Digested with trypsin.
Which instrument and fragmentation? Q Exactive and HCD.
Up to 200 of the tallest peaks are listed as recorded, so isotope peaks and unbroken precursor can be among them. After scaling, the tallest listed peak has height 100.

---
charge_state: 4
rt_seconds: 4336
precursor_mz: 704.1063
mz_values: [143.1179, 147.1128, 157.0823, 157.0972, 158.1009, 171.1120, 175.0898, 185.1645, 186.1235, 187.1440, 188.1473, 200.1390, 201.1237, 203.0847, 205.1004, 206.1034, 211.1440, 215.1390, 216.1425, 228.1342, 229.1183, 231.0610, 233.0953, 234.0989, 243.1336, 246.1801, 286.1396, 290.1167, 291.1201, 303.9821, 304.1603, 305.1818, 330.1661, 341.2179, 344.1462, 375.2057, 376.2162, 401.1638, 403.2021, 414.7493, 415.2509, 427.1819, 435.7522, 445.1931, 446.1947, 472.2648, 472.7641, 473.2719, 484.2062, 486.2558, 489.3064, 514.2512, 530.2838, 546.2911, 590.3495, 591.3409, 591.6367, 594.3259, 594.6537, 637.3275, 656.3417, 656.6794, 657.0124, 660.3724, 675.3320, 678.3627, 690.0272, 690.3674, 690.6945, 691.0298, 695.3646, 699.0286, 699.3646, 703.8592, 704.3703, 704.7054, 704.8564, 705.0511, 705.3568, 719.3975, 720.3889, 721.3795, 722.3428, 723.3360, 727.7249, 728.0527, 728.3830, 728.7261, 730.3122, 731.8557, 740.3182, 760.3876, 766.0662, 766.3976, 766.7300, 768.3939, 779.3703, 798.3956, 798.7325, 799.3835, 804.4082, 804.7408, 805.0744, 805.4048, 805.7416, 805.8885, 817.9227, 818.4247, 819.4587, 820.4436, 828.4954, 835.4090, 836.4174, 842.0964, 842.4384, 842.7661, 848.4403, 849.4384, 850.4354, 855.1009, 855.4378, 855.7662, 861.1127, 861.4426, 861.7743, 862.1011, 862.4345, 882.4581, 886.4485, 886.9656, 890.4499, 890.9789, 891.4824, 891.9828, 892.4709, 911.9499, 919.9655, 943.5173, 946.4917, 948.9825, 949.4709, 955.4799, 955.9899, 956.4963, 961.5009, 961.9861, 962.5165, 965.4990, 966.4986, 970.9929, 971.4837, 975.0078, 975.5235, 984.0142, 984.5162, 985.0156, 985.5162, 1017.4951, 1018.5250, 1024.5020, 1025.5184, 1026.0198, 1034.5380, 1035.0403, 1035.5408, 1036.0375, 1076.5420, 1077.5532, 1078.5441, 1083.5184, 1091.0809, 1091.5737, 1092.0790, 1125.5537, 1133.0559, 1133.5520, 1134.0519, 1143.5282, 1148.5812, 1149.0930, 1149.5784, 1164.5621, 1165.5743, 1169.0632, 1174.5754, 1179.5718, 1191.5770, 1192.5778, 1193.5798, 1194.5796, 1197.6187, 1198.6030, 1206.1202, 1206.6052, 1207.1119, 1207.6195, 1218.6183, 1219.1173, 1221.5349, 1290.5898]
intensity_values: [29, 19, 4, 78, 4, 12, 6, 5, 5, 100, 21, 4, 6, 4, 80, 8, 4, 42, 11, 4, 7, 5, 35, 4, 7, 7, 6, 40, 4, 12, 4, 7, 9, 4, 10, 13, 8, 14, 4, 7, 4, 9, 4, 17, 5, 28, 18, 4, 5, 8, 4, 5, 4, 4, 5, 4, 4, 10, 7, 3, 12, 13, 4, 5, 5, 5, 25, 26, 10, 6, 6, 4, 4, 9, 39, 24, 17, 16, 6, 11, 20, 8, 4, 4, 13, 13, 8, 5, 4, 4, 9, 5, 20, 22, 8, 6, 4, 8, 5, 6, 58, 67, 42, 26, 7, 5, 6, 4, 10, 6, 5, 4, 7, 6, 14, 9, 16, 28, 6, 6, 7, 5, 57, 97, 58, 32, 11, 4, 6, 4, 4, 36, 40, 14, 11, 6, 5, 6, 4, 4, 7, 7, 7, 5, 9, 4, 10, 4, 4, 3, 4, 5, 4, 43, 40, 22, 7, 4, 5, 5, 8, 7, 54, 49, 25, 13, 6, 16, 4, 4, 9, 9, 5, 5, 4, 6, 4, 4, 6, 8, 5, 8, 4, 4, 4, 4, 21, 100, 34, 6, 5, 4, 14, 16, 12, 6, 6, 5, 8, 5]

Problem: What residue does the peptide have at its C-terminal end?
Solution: Lysine, K.

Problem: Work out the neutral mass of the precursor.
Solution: Take the m/z, subtract 1.00728, multiply what remains by 4, and you get 2812.396 Da.

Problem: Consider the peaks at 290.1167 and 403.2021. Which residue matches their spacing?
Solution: Observed 113.0854, residue mass 113.0841, matched to leucine or isoleucine (L/I).

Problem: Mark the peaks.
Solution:
m/z 147.1128: y1
m/z 246.1801: y2
m/z 828.4954: y7
m/z 414.7493: y7++
m/z 943.5173: y8
m/z 472.2648: y8++
m/z 890.9789: y15++
m/z 594.3259: y15+++
m/z 637.3275: y16+++
m/z 984.0142: y17++
m/z 656.3417: y17+++
m/z 1034.5380: y18++
m/z 690.0272: y18+++
m/z 1091.0809: y19++
m/z 727.7249: y19+++
m/z 1148.5812: y20++
m/z 766.0662: y20+++
m/z 1206.1202: y21++
m/z 804.4082: y21+++
m/z 842.0964: y22+++
m/z 861.1127: y23+++
m/z 233.0953: b2
m/z 290.1167: b3
m/z 403.2021: b4
m/z 215.1390: y4-NH3++
m/z 882.4581: y15-NH3++
m/z 946.4917: y16-H2O++
m/z 975.0078: y17-H2O++
m/z 1025.5184: y18-H2O++
m/z 205.1004: a2
m/z 375.2057: a4
m/z 143.1179: int. GI-CO
m/z 171.1120: int. GI
m/z 200.1390: int. VQ-CO
m/z 201.1237: int. TV
m/z 211.1440: int. PL
m/z 228.1342: int. VQ
m/z 229.1183: int. ID
m/z 231.0610: int. DD
m/z 286.1396: int. GID
m/z 330.1661: int. DLT
m/z 341.2179: int. LVQ
m/z 344.1462: int. IDD
m/z 401.1638: int. GIDD
m/z 445.1931: int. DDLT
m/z 206.1034: a2 iso1
m/z 234.0989: b2 iso1
m/z 291.1201: b3 iso1
m/z 415.2509: y7++ iso1
m/z 446.1947: int. DDLT iso1
m/z 472.7641: y8++ iso1
m/z 656.6794: y17+++ iso1
m/z 657.0124: y17+++ iso2
m/z 690.3674: y18+++ iso1
m/z 728.0527: y19+++ iso1
m/z 728.3830: y19+++ iso2
m/z 766.3976: y20+++ iso1
m/z 766.7300: y20+++ iso2
m/z 804.7408: y21+++ iso1
m/z 805.0744: y21+++ iso2
m/z 805.4048: y21+++ iso3
m/z 842.4384: y22+++ iso1
m/z 842.7661: y22+++ iso2
m/z 861.4426: y23+++ iso1
m/z 861.7743: y23+++ iso2
m/z 862.1011: y23+++ iso3
m/z 891.4824: y15++ iso1
m/z 891.9828: y15++ iso2
m/z 984.5162: y17++ iso1
m/z 985.0156: y17++ iso2
m/z 985.5162: y17++ iso3
m/z 1026.0198: y18-H2O++ iso1
m/z 1035.0403: y18++ iso1
m/z 1035.5408: y18++ iso2
m/z 1036.0375: y18++ iso3
m/z 1091.5737: y19++ iso1
m/z 1092.0790: y19++ iso2
m/z 1149.0930: y20++ iso1

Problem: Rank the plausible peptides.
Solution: TMGIDDLTGEPLVQREDDRPETVVK - 99%

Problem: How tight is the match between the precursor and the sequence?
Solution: Theoretical m/z 704.1051; mass error +1.7 ppm.

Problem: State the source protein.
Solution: GTP:AMP phosphotransferase AK3, mitochondrial (AK3, P08760), residues 147 to 171.